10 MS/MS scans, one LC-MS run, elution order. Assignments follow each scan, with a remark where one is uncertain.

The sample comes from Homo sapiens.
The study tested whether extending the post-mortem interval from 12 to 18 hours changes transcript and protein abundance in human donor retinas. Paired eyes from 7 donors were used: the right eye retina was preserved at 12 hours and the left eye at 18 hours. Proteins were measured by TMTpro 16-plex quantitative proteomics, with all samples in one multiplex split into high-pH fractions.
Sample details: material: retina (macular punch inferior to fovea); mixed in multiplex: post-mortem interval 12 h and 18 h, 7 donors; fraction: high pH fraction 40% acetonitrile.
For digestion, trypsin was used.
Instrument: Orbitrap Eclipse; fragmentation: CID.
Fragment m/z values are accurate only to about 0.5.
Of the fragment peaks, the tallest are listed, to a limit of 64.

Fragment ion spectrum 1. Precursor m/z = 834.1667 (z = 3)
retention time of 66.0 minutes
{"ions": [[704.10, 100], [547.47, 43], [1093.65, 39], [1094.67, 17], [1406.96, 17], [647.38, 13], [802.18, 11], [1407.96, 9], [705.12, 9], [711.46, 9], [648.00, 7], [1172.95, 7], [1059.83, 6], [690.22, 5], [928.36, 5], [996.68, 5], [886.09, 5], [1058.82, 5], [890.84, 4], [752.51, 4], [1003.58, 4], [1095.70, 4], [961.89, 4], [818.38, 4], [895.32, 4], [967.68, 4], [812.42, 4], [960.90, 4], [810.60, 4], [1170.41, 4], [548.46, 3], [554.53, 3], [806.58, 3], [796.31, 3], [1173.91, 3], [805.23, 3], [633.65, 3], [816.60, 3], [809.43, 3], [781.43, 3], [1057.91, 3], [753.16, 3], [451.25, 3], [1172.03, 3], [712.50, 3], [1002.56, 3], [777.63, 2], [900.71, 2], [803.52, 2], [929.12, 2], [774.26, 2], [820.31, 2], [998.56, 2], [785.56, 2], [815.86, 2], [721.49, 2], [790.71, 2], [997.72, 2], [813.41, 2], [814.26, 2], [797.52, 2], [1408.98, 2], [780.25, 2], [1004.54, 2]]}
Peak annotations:
451.25	y(1)+ +K(tmtpro)
711.46	y(3)+ +PY
812.42	y(4)+ +T
996.68	y(6)+ +PS
1093.65	y(7)+ +P
547.47	y(7)++
647.38	b(5)++
1406.96	b(6)+ +I
704.10	b(6)++
895.32	b(10)++
712.50	y(3)+ isotope
813.41	y(4)+ isotope
997.72	y(6)+ isotope
1094.67	y(7)+ isotope
1407.96	b(6)+ isotope
Leading candidate: (tmtpro)-K(tmtpro)IQEWIPPSTPYK(tmtpro) isolated at M+1
Estimated confidence: 0.99

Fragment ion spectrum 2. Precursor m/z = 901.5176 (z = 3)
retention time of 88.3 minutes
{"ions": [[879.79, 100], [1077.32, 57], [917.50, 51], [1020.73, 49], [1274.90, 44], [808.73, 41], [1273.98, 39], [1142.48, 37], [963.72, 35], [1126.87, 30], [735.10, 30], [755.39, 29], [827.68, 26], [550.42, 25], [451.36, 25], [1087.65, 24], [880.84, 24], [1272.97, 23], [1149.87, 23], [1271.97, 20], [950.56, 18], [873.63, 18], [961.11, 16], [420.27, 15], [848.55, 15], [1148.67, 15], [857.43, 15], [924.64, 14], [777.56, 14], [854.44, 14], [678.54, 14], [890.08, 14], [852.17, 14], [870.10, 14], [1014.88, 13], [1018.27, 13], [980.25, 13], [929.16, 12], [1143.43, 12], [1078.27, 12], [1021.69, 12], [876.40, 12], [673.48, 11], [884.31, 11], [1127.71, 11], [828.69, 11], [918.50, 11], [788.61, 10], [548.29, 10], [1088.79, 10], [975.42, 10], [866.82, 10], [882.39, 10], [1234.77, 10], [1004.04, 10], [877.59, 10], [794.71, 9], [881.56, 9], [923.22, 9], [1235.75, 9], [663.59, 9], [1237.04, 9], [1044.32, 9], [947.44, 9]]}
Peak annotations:
451.36	y(1)+ +K(tmtpro)
550.42	y(2)+ +V
663.59	y(3)+ +I
777.56	y(4)+ +N
924.64	y(5)+ +F
1087.65	y(6)+ +Y
1234.77	y(7)+ +F
1142.48	y(13)++
548.29	b(2)+ +(tmtpro)-NE
678.54	b(6)++
735.10	b(7)++ +L
808.73	b(8)++ +F
890.08	b(9)++ +Y
963.72	b(10)++ +F
1077.32	b(12)++ +NI
1126.87	b(13)++ +V
1020.73	b(11)++ or y(11)++
1088.79	y(6)+ isotope
1235.75	y(7)+ isotope
Leading candidate: (tmtpro)-NEN(deam)K(tmtpro)PYLFYFNIVK(tmtpro)
Estimated confidence: 0.80
Competing matches: (tmtpro)-N(deam)ENK(tmtpro)PYLFYFNIVK(tmtpro), 0.15
These differ only in where the modification sits.

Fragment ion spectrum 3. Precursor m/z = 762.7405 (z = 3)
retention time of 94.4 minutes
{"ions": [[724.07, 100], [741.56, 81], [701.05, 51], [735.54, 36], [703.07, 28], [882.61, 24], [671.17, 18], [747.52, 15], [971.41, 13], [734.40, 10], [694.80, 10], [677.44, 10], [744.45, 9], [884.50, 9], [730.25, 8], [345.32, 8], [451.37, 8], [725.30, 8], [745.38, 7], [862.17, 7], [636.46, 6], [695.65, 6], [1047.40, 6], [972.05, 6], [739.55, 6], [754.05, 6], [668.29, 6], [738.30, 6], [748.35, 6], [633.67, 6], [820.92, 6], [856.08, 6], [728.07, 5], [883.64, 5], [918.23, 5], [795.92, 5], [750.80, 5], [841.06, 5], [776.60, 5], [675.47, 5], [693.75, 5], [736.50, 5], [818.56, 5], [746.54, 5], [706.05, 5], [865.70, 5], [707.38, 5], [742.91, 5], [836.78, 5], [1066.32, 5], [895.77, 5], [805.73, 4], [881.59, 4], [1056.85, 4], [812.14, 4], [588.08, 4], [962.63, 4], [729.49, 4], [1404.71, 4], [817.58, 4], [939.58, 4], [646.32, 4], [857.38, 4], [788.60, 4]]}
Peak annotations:
345.32	y(3)+ +GIR
646.32	y(5)+ +WN(deam)
747.52	y(6)+ +T
884.50	y(7)+ +H
1404.71	y(11)+
703.07	y(11)++
776.60	y(12)++ +F
918.23	y(15)++ +ALV
636.46	b(3)+ +(tmtpro)-FAL
735.54	b(4)+ +V
820.92	b(11)++
971.41	b(13)++ +WN(deam)
1056.85	b(15)++ +GI
729.49	y(6)-H2O+
882.61	b(5)+ or y(14)++
736.50	b(4)+ isotope
748.35	y(6)+ isotope
Leading candidate: (tmtpro)-FALVFPLM(ox)YHTWN(deam)GIR
Estimated confidence: 0.98

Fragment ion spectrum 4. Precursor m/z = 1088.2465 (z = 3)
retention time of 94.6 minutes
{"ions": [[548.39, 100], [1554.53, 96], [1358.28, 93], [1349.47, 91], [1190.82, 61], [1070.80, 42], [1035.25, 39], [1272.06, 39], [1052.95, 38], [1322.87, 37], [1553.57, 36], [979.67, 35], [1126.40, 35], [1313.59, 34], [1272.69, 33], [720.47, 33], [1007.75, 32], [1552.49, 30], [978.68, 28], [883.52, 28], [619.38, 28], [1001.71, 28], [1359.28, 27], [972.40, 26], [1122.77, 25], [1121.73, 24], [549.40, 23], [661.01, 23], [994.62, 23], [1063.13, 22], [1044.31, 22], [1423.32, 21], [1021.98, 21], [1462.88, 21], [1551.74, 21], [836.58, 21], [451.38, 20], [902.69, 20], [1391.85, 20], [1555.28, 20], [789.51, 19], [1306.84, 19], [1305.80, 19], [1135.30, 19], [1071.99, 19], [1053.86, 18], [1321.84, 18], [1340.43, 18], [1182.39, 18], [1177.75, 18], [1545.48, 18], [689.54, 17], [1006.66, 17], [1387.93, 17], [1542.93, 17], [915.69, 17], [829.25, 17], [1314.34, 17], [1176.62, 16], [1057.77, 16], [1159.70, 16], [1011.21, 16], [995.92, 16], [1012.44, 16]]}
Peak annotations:
451.38	y(1)+ +K(tmtpro)
548.39	y(2)+ +P
619.38	y(3)+ +A
720.47	y(4)+ +T
883.52	y(5)+ +Y
1305.80	y(8)+ +FFQ
972.40	y(15)++
1007.75	y(16)++ +A
1387.93	y(23)++
1423.32	y(24)++ +A
689.54	b(4)+
836.58	b(5)+ +F
1006.66	b(7)+ +GL
1121.73	b(8)+ +D
1391.85	b(11)+ +QAA
1462.88	b(12)+ +A
829.25	b(14)++ +GH
979.67	b(17)++ +GN(deam)E
1052.95	b(18)++ +F
1126.40	b(19)++ +F
1190.82	b(20)++ +Q
1272.06	b(21)++ +Y
1322.87	b(22)++ +T
1358.28	b(23)++ +A
994.62	y(6)-NH3+
978.68	a(7)+
549.40	y(2)+ isotope
1306.84	y(8)+ isotope
Leading candidate: (tmtpro)-LASLFGLDQAAAGHGN(deam)EFFQYTAPK(tmtpro)
Estimated confidence: 0.70
Competing matches: (tmtpro)-LASLFGLDQAAAGHGNEFFQ(deam)YTAPK(tmtpro), 0.15

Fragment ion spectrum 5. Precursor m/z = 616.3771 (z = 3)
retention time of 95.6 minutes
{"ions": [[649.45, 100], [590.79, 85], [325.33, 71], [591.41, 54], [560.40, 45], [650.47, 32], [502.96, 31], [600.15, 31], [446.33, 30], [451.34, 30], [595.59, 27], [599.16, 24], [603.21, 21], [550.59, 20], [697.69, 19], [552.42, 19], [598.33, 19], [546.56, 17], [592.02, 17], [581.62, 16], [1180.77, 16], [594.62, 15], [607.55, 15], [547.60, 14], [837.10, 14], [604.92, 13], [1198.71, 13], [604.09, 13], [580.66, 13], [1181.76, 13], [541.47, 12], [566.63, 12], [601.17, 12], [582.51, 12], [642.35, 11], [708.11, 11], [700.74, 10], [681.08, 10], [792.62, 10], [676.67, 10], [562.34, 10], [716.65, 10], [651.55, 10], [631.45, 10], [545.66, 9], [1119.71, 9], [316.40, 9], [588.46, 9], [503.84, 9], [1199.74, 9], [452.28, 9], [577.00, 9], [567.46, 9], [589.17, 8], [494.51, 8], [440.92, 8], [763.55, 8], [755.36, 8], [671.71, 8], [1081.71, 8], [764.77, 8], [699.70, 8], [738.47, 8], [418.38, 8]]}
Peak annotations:
451.34	y(1)+ +K(tmtpro)
552.42	y(2)+ +T
649.45	y(3)+ +P
325.33	y(3)++
418.38	y(5)++ +SV
642.35	b(6)+
755.36	b(7)+ +L
550.59	b(11)++
1198.71	b(12)+ +V
600.15	b(12)++
631.45	y(3)-H2O+
738.47	b(7)-NH3+
541.47	b(11)-H2O++
590.79	b(12)-H2O++
452.28	y(1)+ isotope
650.47	y(3)+ isotope
1199.74	b(12)+ isotope
Leading candidate: STLLNILSGLSVPTK(tmtpro)
Estimated confidence: 0.99

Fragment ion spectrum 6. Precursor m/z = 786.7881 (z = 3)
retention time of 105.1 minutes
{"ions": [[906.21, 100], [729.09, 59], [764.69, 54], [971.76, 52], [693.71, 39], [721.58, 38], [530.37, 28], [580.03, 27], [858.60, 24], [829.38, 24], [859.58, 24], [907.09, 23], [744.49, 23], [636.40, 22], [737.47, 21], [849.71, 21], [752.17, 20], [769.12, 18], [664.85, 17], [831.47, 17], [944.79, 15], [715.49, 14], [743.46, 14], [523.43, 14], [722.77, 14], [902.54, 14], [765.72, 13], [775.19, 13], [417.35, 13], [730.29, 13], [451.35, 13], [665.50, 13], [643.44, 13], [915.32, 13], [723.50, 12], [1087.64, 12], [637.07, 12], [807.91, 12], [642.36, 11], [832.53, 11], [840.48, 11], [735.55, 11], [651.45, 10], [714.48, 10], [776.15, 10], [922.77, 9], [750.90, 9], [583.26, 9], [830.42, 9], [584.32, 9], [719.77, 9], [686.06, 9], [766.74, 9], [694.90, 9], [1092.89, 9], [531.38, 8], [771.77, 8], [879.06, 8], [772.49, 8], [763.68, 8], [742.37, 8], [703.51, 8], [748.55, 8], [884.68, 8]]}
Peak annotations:
417.35	y(3)+ +QNR
530.37	y(4)+ +L
643.44	y(5)+ +L
744.49	y(6)+ +T
831.47	y(7)+ +S
902.54	y(8)+ +A
1087.64	y(11)+ +GGA
693.71	b(11)++
729.09	b(12)++ +A
764.69	b(13)++ +A
858.60	b(15)++ +ST
915.32	b(16)++ +L
971.76	b(17)++ +L
1092.89	b(19)++ +QN
884.68	y(8)-H2O+
906.21	b(16)-H2O++
531.38	y(4)+ isotope
832.53	y(7)+ isotope
Leading candidate: (tmtpro)-MAQSPILLLGGAASTLLQNR
Estimated confidence: 0.90

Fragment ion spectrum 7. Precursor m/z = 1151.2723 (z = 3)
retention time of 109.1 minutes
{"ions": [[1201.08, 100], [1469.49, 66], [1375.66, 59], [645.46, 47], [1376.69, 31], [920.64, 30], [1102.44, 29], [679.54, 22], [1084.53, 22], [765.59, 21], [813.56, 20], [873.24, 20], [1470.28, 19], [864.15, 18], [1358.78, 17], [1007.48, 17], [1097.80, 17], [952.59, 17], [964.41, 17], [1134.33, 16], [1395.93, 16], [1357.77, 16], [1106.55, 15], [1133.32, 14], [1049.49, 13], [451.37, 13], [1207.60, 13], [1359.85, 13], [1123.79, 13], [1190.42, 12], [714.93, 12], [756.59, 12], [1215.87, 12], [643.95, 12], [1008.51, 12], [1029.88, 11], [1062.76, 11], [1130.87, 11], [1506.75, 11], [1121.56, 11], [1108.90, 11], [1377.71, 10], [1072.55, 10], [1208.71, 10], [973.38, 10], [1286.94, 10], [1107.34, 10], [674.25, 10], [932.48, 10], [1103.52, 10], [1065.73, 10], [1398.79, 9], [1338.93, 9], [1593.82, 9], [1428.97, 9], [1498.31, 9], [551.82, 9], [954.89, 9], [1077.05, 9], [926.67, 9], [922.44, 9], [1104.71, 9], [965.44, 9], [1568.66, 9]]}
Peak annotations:
1506.75	y(14)+
1593.82	y(15)+ +S
932.48	b(7)+
1215.87	b(10)+ +GLL
1286.94	b(11)+ +A
1357.77	b(12)+ +A
1428.97	b(13)+ +A
873.24	b(16)++ +TQS
1130.87	b(21)++
864.15	b(16)-H2O++
920.64	b(17)-H2O++
973.38	b(18)++ or y(9)-H2O+
Leading candidate: (tmtpro)-DLSAAGIGLLAAATQSLSM(ox)PASLGRMN(deam)QGTAR isolated at M+1
Estimated confidence: 0.35
Competing matches: (tmtpro)-DLSAAGIGLLAAATQ(deam)SLSM(ox)PASLGRMNQGTAR isolated at M+1, 0.25; (tmtpro)-DLSAAGIGLLAAATQSLSM(ox)PASLGRMNQ(deam)GTAR isolated at M+1, 0.15

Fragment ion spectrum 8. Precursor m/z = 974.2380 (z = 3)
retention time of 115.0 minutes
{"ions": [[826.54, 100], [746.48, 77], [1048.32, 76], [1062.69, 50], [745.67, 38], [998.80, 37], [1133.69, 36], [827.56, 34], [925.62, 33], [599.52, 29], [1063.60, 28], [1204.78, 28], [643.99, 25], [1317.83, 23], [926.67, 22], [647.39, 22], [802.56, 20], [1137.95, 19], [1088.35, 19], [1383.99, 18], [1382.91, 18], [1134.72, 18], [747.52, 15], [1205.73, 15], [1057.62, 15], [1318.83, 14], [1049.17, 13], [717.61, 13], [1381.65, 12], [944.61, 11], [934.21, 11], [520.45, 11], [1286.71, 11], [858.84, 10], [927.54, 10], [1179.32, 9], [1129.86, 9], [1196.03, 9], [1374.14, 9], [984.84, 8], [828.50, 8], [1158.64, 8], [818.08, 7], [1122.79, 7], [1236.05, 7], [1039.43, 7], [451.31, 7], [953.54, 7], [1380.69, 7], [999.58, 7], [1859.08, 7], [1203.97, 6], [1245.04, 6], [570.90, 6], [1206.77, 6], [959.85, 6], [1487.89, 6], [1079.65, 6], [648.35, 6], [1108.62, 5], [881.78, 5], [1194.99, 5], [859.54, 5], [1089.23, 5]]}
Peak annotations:
826.54	y(7)+
925.62	y(8)+ +V
1062.69	y(9)+ +H
1133.69	y(10)+ +A
1204.78	y(11)+ +A
1317.83	y(12)+ +L
1487.89	y(14)+ +GI
818.08	y(15)++ +F
1088.35	y(21)++
1137.95	y(22)++ +V
1245.04	y(24)++ +VD
647.39	b(3)+ +(tmtpro)-QVD
746.48	b(4)+ +V
944.61	b(6)+ +PT
1057.62	b(7)+ +L
1158.64	b(8)+ +T
1286.71	b(10)+ +GA
643.99	b(10)++
717.61	b(11)++ +F
745.67	b(12)++ +G
802.56	b(13)++ +I
858.84	b(14)++ +L
1859.08	b(16)+ +AA
998.80	b(17)++ +H
1048.32	b(18)++ +V
1203.97	b(21)++ +PTL
1374.14	b(24)++ +QVL
648.35	b(3)+ isotope
747.52	b(4)+ isotope
827.56	y(7)+ isotope
926.67	y(8)+ isotope
1063.60	y(9)+ isotope
1134.72	y(10)+ isotope
1205.73	y(11)+ isotope
1318.83	y(12)+ isotope
Leading candidate: (tmtpro)-QVDVPTLTGAFGILAAHVPTLQVLR
Estimated confidence: 0.99

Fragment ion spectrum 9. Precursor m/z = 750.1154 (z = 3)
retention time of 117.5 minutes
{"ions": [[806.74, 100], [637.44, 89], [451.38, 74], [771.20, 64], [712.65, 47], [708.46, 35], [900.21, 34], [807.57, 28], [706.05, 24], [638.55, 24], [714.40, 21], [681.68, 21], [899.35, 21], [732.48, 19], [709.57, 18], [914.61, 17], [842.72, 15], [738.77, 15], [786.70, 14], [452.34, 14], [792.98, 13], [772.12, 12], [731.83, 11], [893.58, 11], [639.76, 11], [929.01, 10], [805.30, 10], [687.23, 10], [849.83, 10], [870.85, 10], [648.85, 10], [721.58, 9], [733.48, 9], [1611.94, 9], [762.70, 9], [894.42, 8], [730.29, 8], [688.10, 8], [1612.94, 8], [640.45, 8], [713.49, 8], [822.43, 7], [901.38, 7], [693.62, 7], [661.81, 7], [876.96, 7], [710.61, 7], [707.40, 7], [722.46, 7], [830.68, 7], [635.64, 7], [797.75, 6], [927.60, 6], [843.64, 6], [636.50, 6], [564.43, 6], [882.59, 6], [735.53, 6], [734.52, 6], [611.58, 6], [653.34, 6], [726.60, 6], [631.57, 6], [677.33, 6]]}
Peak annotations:
451.38	y(1)+ +K(tmtpro)
637.44	y(2)+ +W
708.46	y(3)+ +A
805.30	y(11)++
640.45	b(6)+
721.58	b(13)++
771.20	b(14)++ +V
1611.94	b(15)+ +A
806.74	b(15)++
899.35	b(16)++ +W
712.65	b(13)-H2O++
797.75	b(15)-H2O++
452.34	y(1)+ isotope
638.55	y(2)+ isotope
709.57	y(3)+ isotope
1612.94	b(15)+ isotope
Leading candidate: LLIVSNPVDILTYVAWK(tmtpro)
Estimated confidence: 0.85

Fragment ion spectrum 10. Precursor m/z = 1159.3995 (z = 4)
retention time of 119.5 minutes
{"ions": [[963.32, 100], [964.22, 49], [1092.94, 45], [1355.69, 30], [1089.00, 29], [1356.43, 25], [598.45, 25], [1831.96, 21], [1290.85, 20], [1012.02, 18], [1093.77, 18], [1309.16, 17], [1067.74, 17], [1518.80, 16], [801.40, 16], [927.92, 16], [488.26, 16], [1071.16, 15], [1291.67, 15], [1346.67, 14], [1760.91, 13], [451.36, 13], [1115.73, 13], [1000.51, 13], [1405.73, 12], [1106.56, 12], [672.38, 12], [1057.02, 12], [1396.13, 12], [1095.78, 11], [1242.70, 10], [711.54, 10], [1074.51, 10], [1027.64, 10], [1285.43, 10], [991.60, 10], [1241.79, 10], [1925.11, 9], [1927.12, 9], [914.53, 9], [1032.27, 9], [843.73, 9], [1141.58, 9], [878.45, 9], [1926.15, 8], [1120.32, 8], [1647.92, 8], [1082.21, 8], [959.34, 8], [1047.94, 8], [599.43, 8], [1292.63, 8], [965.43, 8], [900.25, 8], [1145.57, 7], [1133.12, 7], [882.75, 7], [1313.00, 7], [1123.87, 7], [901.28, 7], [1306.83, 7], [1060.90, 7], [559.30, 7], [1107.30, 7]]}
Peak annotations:
451.36	y(1)+ +K(tmtpro)
598.45	y(2)+ +F
711.54	y(3)+ +L
1027.64	y(15)++
1306.83	y(21)++
1355.69	y(22)++ +P
914.53	b(5)+
927.92	b(14)++
1925.11	b(15)+ +A
963.32	b(15)++
1012.02	b(16)++ +P
1290.85	b(22)++
599.43	y(2)+ isotope
1926.15	b(15)+ isotope
Leading candidate: (tmtpro)-LLVFHSPGELVVEEAPPPPPAVPSPEELTYLIEALFK(tmtpro) isolated at M+1
Estimated confidence: 0.90